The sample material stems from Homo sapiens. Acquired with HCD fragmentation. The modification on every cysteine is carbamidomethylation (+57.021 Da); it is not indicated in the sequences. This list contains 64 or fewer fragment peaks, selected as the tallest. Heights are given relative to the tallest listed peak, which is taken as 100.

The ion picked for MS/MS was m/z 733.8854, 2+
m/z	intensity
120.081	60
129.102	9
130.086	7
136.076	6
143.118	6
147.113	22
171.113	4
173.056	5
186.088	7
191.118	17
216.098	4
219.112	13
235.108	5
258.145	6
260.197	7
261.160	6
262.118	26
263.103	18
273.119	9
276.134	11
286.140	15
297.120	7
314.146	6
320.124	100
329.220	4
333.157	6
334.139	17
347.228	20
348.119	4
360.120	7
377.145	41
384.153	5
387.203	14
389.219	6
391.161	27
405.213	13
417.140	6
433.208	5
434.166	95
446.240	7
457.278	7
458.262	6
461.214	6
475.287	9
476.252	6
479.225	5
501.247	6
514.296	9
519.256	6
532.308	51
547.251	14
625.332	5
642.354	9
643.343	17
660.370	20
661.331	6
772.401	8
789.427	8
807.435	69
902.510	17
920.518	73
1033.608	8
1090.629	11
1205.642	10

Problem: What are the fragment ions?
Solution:
y_1 +K	147.113
y_2 +L	260.197
y_3 +S	347.228
y_4 +Q	475.287
y_5 +G	532.308
y_6 +Q	660.370
y_7 +F	807.435
y_8 +I	920.518
y_9 +I	1033.608
y_10 +G	1090.629
y_11 +D	1205.642
b_2 +[Carbamyl]-AF	262.118
b_3 +D	377.145
b_4 +G	434.166
b_5 +I	547.251
y_1-H2O	129.102
y_1-NH3	130.086
y_3-H2O	329.220
y_4-H2O	457.278
y_4-NH3	458.262
y_5-H2O	514.296
y_6-H2O	642.354
y_6-NH3	643.343
y_7-H2O	789.427
y_8-H2O	902.510
a_5	519.256
GI-CO internal	143.118
GI internal	171.113
DG internal	173.056
QG internal	186.088
QS internal	216.098
FD-CO internal	235.108
IF internal	261.160
FD internal	263.103
GQS internal	273.119
FQ internal	276.134
DGI internal	286.140
QGQ internal	314.146
FDG internal	320.124
FQG internal	333.157
IFQ internal	389.219
FDGI internal	433.208
IFQG internal	446.240
FQGQ internal	461.214
Imm-F	120.081

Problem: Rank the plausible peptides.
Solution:
  [Carbamyl]-AFDGIIFQGQSLK - 0.99

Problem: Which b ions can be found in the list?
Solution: b2, b3, b4 and b5.